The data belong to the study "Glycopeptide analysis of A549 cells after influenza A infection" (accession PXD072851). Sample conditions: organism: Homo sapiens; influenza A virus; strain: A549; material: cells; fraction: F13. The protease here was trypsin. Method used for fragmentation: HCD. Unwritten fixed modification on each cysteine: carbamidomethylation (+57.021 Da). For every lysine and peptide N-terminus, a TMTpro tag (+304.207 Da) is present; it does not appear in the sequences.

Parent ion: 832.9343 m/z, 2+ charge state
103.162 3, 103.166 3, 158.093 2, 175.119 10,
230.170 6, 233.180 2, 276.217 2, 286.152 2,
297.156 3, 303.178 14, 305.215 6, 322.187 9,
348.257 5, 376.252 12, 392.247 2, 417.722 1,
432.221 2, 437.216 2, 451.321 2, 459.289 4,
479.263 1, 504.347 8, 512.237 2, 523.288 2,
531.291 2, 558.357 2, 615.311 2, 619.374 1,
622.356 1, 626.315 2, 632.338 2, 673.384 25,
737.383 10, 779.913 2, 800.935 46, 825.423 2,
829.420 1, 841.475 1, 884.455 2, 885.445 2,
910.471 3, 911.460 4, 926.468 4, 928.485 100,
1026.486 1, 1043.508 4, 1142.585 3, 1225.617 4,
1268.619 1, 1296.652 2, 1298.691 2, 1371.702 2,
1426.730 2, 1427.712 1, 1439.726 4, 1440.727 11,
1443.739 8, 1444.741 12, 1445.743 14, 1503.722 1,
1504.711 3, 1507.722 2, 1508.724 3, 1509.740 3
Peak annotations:
  175.119 y1 +R
  303.178 y2 +Q
  432.221 y3 +E
  531.291 y4 +V
  632.338 y5 +T
  928.485 y8 +PAQ
  1043.508 y9 +D
  1142.585 y10 +V
  376.252 b1 +A
  523.288 b2 +M(ox)
  622.356 b3 +V
  737.383 b4 +D
  158.093 y1-NH3
  286.152 y2-NH3
  615.311 y5-NH3
  910.471 y8-H2O
  911.460 y8-NH3
  1026.486 y9-NH3
  1225.617 y11-CH4SO
  459.289 b2-CH4SO
  558.357 b3-CH4SO
  673.384 b4-CH4SO
  841.475 b6-CH4SO
  1298.691 b10-CH4SO
  348.257 a1
  800.935 prec-CH4SO++
  297.156 internal-PAQ
  626.315 internal-PAQTVE
  305.215 cleaved tag
Proposed sequence: AM(ox)VDPAQTVEQR (prob. 99%)
Modifications: oxidation on M2
Calculated mass: 1663.8524 Da
Precursor error: +1.0 ppm
Matched intensity: 68%
Cleavages seen: 9 of 11
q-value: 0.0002
From protein: Carnitine O-palmitoyltransferase 1, liver isoform (CPT1A, P50416)
Residues: 618-629
Organism: Homo sapiens
Residues the ladder does not order: P5-Q7